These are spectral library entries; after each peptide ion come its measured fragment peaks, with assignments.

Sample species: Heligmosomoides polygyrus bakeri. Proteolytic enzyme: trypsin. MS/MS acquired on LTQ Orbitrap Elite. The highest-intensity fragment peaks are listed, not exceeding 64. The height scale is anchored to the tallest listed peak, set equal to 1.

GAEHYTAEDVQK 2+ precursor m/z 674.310
110.071 (0.14) <H immonium>; 129.094 (0.15); 147.111 (0.16) <y1>; 157.101 (0.02); 175.119 (0.04);
201.106 (0.01); 218.151 (0.03); 221.104 (0.02); 228.134 (0.03) <int(VQ)>; 232.140 (0.03);
240.135 (0.04); 249.098 (0.03) <int(EH-H2O)>; 258.143 (0.15) <y2-NH3>; 267.109 (0.08) <int(EH)>; 272.171 (0.04);
275.172 (0.13) <y2>; 286.149 (0.01); 301.132 (0.04) <int(HY)>; 305.182 (0.06); 345.145 (0.04);
350.173 (0.02); 367.173 (0.12) <a4>; 374.239 (0.11) <y3>; 395.168 (0.21) <b4>; 410.173 (0.02);
458.230 (0.02); 487.697 (0.07) <b9²⁺>; 489.263 (0.06) <y4>; 508.217 (0.03); 530.237 (0.08) <a5>;
537.248 (0.03) <y9-NH3²⁺>; 545.764 (0.31) <y9²⁺>; 558.232 (0.16) <b5>; 601.280 (0.06) <y5-NH3>; 608.312 (0.05);
610.284 (0.08) <y10²⁺>; 633.781 (0.08); 641.800 (1.00); 644.270 (0.03); 651.771 (0.11);
656.292 (0.10); 659.281 (0.08) <b6>; 665.295 (0.29); 689.349 (0.07) <y6>; 712.304 (0.02) <b7-H2O>;
730.320 (0.07) <b7>; 754.847 (0.04); 790.397 (0.23) <y7>; 814.364 (0.02); 859.358 (0.07) <b8>;
953.460 (0.27) <y8>; 974.386 (0.29) <b9>; 1045.458 (0.03) <a10>; 1055.459 (0.02); 1073.454 (0.19) <b10>;
1090.513 (0.06) <y9>; 1201.511 (0.09) <b11>; 1308.615 (0.22)
Reliability: very high